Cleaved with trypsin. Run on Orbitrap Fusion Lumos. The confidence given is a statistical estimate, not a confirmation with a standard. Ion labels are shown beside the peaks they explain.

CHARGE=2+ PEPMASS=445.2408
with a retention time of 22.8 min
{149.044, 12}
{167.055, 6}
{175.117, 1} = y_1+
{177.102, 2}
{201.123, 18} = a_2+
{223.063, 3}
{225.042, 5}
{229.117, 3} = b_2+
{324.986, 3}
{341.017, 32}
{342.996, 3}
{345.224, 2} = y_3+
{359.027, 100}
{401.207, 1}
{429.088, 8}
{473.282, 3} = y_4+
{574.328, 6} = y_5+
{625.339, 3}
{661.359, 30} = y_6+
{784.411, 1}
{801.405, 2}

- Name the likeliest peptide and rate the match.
  - DLSTQGIR (prob. 99%)

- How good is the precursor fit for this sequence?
  Calc. m/z 445.2405, error +0.6 ppm.

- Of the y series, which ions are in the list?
  y1, y3, y4, y5 and y6.